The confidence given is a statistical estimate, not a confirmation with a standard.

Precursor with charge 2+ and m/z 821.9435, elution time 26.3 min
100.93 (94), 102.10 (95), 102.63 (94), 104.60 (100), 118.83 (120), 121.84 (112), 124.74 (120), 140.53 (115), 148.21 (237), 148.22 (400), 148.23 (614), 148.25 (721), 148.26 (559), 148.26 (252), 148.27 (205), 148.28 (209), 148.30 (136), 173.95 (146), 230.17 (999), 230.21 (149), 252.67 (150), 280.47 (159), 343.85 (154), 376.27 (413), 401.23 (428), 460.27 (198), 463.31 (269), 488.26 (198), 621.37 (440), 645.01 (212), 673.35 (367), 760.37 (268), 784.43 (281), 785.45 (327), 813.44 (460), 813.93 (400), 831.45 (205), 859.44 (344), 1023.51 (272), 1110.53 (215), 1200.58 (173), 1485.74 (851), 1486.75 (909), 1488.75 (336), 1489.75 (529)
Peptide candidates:
- (+229.16)-GNSGQSVYSASK(+229.16), 99%
Formula: C64[13C]8H117N17[15N]2O24
Calculated monoisotopic mass: 1641.8728 Da
Precursor error: -0.2 ppm
Bond coverage: 8 of 11
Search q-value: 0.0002
Source protein: 3-ketoacyl-[acyl-carrier-protein] reductase beta subunit (CBR4, A0ABI7WR85)
Location: 141-152
Species: Felis catus
Labelled peaks:
  230.17 tag ion
  813.44 parent-NH3(2+)
  621.37 y4
  401.23 b2
  376.27 y1
  673.35 b5
  859.44 b7
  784.43 y5
  463.31 y2
  760.37 b6
  831.45 a7
  460.27 a3
  488.26 b3

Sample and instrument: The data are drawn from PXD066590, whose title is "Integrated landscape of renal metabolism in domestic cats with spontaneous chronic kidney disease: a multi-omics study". The sample derives from Felis catus. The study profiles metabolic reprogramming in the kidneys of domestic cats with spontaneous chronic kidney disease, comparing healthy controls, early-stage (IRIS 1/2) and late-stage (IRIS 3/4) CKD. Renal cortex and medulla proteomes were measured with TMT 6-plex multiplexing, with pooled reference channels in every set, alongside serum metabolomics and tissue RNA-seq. Sample conditions: material: kidney cortex. The proteins were cleaved with trypsin. The mass spectrometer used for acquisition was Orbitrap Fusion Lumos.